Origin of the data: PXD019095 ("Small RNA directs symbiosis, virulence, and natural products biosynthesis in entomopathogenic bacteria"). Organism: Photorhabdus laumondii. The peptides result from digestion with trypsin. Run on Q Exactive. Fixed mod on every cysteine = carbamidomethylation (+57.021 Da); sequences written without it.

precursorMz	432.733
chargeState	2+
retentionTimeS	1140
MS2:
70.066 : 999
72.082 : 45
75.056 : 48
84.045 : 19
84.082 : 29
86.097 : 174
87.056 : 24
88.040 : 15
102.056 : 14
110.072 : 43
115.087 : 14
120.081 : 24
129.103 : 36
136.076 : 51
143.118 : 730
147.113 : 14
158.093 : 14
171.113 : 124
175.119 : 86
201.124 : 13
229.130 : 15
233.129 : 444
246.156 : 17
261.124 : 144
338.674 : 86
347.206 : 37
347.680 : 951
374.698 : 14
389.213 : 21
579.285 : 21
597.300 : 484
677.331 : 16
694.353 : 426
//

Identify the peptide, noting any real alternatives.
GIPYSTAR
Posterior probability: 99%

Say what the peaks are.
175.119: y1
246.156: y2
347.206: y3
597.300: y5
694.353: y6
347.680: y6²⁺
171.113: b2
158.093: y1-NH3
229.130: y2-NH3
579.285: y5-H2O
677.331: y6-NH3
338.674: y6-H2O²⁺
143.118: a2
233.129: int PY-CO
261.124: int PY
70.066: P immonium
86.097: L/I immonium
136.076: Y immonium

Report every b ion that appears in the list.
b2.

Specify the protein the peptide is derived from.
Protein translocase subunit SecD (secD, A0A6L9JLN6), residues 162 to 169.